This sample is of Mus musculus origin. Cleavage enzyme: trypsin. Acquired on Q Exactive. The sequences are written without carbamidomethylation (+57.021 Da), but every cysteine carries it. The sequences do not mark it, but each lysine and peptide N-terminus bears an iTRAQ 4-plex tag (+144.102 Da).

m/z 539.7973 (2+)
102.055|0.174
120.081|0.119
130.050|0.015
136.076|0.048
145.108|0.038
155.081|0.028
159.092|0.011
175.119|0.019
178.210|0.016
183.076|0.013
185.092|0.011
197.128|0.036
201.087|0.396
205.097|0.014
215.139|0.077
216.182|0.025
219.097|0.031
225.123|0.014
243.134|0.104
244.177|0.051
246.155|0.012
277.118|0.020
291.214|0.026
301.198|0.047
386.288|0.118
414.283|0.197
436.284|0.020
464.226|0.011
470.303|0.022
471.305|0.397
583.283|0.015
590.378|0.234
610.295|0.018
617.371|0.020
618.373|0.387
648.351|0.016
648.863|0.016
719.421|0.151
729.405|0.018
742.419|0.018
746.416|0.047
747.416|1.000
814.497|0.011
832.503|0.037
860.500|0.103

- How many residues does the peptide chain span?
  It has 9 residues.

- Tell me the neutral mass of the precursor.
  With 1.00728 as the proton mass, (m/z − 1.00728) × 2 = 1077.580 Da.

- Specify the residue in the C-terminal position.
  Alanine [A].

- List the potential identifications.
  1. VGLGFELEA (99%)

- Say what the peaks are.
  747.416: b6+, 471.305: b4+, 201.087: y2-H2O+, 618.373: b5+, 590.378: a5+, 414.283: b3+, 102.055: E immonium, 719.421: a6+, 120.081: F immonium, 386.288: a3+, 243.134: internal-EL, 860.500: b7+, 215.139: internal-EL-CO, 244.177: b1+, 301.198: b2+, 145.108: intact tag, 832.503: a7+, 219.097: y2+, 216.182: a1+, 277.118: internal-FE, 729.405: b6-H2O+, 205.097: internal-GF, 225.123: internal-EL-H2O